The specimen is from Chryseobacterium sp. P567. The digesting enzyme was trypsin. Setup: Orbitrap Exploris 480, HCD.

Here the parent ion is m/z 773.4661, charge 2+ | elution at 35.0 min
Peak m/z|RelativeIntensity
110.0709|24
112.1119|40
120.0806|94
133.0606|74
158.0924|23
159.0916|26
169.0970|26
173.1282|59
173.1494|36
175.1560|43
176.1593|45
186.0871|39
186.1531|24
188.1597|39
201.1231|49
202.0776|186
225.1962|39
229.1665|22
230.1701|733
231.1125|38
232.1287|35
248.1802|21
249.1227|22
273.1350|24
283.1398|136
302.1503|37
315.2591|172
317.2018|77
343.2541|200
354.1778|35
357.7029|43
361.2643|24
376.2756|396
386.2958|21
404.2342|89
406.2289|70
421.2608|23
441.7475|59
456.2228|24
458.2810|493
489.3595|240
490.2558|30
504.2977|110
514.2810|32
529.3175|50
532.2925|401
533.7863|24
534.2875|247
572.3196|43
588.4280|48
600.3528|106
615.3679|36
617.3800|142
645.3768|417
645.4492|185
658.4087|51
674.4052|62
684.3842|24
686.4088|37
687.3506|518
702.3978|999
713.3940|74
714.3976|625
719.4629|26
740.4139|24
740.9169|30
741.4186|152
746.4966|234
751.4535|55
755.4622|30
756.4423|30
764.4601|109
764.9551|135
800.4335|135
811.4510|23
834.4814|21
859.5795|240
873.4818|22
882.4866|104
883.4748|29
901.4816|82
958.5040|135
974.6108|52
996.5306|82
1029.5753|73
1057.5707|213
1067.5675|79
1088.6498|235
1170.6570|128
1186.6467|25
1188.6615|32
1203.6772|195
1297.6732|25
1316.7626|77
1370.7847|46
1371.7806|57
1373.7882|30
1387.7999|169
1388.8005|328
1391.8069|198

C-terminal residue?
Lysine, symbol K.

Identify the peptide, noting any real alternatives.
  (+229.16)-IDNDITGVLK(+229.16) (near certain, 99%)

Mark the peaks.
376.2756 -> y1; 489.3595 -> y2; 588.4280 -> y3; 645.4492 -> y4; 746.4966 -> y5; 859.5795 -> y6; 974.6108 -> y7; 1088.6498 -> y8; 1203.6772 -> y9; 343.2541 -> b1; 458.2810 -> b2; 572.3196 -> b3; 687.3506 -> b4; 800.4335 -> b5; 901.4816 -> b6; 958.5040 -> b7; 1057.5707 -> b8; 1170.6570 -> b9; 1186.6467 -> y9-NH3; 883.4748 -> b6-H2O; 315.2591 -> a1; 873.4818 -> a6; 1029.5753 -> a8; 764.4601 -> prec-H2O^2; 764.9551 -> prec-NH3^2; 230.1701 -> cleaved tag

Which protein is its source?
ATP synthase subunit alpha (atpA, A0A411DI82, Chryseobacterium indologenes), residues 505 to 514.

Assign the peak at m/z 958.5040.
m/z 958.5040 is identified as b7, representing the first 7 residues (IDNDITG), charge 1+.